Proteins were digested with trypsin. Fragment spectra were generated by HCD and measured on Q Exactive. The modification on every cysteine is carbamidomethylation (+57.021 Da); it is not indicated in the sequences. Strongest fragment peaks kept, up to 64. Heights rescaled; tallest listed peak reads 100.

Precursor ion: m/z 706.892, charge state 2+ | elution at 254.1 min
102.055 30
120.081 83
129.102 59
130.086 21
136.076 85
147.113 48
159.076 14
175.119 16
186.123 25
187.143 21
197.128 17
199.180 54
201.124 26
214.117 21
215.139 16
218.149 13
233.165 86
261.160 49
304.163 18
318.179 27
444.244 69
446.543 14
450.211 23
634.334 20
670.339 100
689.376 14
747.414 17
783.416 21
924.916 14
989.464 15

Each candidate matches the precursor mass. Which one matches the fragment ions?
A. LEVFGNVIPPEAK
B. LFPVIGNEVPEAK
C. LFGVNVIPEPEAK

LFGVNVIPEPEAK, candidate C. Count of matched b and y ions: 3 for A, 4 for B and 7 for C.

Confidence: 99%
Peak identities:
102.055: imm(E)
120.081: imm(F)
129.102: y1-H2O
130.086: y1-NH3
147.113: y1
186.123: internal VN-CO
201.124: y2-NH3
214.117: internal VN
218.149: y2
233.165: a2
261.160: b2
304.163: internal FGV
318.179: b3
444.244: y4
670.339: y6
783.416: y7